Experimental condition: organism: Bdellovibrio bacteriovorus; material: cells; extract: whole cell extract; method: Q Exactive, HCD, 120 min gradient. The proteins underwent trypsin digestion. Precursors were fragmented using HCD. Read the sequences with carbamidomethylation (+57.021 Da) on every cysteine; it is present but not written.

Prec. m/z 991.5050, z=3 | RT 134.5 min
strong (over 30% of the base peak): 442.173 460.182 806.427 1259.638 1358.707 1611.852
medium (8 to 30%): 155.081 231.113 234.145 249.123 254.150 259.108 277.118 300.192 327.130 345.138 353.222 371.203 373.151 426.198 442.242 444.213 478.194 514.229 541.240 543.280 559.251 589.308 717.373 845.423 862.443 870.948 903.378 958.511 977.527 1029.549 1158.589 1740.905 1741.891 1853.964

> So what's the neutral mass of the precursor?
2971.493 Da, obtained as 3 × (m/z − 1.00728).

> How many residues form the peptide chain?
The peptide has 27 residues.

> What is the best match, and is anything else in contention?
1. EFNSVDQTVVIEPGVVTEALQQFAHSK, 0.99

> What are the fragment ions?
y2 = 234.15; y3 = 371.20; y4 = 442.24; y5 = 589.31; y6 = 717.37; y7 = 845.42; y8 = 958.51; y9 = 1029.55; y10 = 1158.59; y11 = 1259.64; y12 = 1358.71; y15 = 1611.85; y15^2 = 806.43; y16 = 1740.91; y16^2 = 870.95; y17 = 1853.96; b2 = 277.12; b4 = 478.19; y16-NH3^2 = 862.44; b2-H2O = 259.11; b3-H2O = 373.15; b4-H2O = 460.18; b5-H2O = 559.25; b8-H2O = 903.38; a2 = 249.12; internal PG = 155.08; internal PGV = 254.15; internal TVV = 300.19; internal DQT-H2O = 327.13; internal DQT = 345.14

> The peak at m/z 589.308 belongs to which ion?
That peak, m/z 589.308, is y5: the last 5 residues (FAHSK), charge 1+.

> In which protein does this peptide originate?
FAD-binding oxidoreductase (B9G79_04805, A0A1Z3N646, Bdellovibrio bacteriovorus), residues 98 to 124.

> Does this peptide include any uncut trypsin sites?
Zero.

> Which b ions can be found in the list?
b2 and b4.